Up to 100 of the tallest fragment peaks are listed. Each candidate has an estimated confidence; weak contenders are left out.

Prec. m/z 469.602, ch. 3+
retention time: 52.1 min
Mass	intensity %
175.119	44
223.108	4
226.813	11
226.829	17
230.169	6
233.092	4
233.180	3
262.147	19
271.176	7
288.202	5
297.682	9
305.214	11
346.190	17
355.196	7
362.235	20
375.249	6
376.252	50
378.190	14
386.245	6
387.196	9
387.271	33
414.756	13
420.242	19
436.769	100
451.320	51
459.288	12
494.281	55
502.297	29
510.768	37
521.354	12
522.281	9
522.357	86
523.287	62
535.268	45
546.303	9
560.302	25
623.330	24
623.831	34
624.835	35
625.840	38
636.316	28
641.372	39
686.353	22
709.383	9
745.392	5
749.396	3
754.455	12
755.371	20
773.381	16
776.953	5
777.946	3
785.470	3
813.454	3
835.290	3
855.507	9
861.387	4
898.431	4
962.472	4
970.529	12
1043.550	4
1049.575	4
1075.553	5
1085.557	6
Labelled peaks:
y1: 175.119
y2: 288.202
y3: 387.271
y4: 502.297
y6^2: 386.245
y7^2: 436.769
y8^2: 494.281
b1: 420.242
b2: 535.268
b3: 636.316
b4: 749.396
b6^2: 510.768
b7^2: 560.302
y2-17: 271.176
y5-17: 641.372
y6-17: 754.455
y7-17: 855.507
y8-17: 970.529
cleaved tag: 305.214
Likeliest peptide: (tmtpro)-DDTIRDVIR
Estimated confidence: 0.99
Other possibilities: none close
Mods: a TMTpro tag on the N-terminus; Calculated mass: 1405.7850 Da; Matched intensity: 43%; Backbone bonds with an ion: 8 of 8; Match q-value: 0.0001; Species: Bdellovibrio bacteriovorus; Precursor neutral mass: 1405.784 Da

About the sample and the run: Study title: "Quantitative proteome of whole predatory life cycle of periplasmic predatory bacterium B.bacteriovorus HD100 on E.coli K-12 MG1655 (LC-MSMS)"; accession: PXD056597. Biological source: Bdellovibrio bacteriovorus HD100. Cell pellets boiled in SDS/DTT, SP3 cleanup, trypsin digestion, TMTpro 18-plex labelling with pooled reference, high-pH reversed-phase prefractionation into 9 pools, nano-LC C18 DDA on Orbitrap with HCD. Sample details: strain: HD100 and K-12 MG1655; material: cell pellet; genotype: wild type; medium: Ca/HEPES buffer. Protein cleavage by trypsin. Data were collected on Orbitrap Fusion Lumos.